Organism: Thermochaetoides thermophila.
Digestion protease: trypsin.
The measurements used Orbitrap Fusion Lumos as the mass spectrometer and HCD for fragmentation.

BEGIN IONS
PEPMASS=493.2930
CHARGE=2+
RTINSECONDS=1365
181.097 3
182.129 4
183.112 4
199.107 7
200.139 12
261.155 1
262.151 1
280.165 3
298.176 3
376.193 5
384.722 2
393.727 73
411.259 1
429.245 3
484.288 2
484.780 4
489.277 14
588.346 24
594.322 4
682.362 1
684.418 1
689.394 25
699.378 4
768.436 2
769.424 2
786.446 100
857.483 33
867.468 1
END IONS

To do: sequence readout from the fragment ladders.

The precursor at m/z 493.2930, charge 2+, has a neutral mass of 984.571 Da.

y series from the C-terminal end, starting value H2O + H+ (19.018):
y2 262.151: +243.133 = tentatively D + K, or R + S, order unknown
y3 376.193: +114.042 = N
y4 489.277: +113.084 = L/I
y5 588.346: +99.069 = V
y6 689.394: +101.048 = T
y7 786.446: +97.052 = P
y8 857.483: +71.037 = A
From: last y ion; to: whole peptide (MH+); difference: 128.10 = K

Putting the steps together: KAPTVLN[243.133]. This is not a full sequence. L = Leu or Ile.

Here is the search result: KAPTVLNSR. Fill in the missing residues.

The gap of 243.133 is SR, calculated 243.133.
The whole peptide comes to 984.572 Da, against 984.571 measured.

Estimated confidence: very high
Ions assigned: 181.097 [int. PT-H2O], 182.129 [b2-H2O], 183.112 [b2-NH3], 199.107 [int. PT], 200.139 [b2], 262.151 [y2], 280.165 [b3-NH3], 298.176 [int. PTV], 376.193 [y3], 384.722 [y7-H2O²⁺], 393.727 [y7²⁺], 411.259 [int. PTVL], 429.245 [y8²⁺], 484.288 [precursor-H2O²⁺], 484.780 [precursor-NH3²⁺], 489.277 [y4], 588.346 [y5], 689.394 [y6], 768.436 [y7-H2O], 769.424 [y7-NH3], 786.446 [y7], 857.483 [y8]